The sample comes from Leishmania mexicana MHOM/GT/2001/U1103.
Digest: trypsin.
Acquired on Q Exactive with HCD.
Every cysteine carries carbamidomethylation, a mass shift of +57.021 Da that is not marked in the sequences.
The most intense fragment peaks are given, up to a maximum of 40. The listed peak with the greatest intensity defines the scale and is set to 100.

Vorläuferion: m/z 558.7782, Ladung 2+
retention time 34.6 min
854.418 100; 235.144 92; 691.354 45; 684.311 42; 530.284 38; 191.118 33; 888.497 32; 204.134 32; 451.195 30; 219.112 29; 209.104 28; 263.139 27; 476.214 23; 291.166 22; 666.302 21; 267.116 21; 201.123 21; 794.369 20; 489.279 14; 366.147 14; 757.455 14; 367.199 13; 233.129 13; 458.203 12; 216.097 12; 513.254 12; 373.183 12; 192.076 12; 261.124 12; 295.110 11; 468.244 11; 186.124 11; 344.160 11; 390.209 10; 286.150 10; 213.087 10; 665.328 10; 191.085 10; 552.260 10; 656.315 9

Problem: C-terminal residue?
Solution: Arginine, written R.

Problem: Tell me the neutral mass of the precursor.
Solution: (m/z − 1.00728) × 2 = 1115.542 Da.

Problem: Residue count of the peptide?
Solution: Length: 9 residues.

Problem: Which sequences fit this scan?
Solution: YVYMAVSQR
Posterior probability: 0.99

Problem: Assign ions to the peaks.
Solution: a2 235.144, b2 263.139, y2-17 286.150, internal YMA 366.147, y3-17 373.183, y3 390.209, y8-18^2+ 468.244, y4 489.279, y6 691.354, y7 854.418

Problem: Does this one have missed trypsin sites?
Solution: No missed sites.

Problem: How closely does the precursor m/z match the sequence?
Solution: Theoretical m/z = 558.7790, thus error = -1.4 ppm.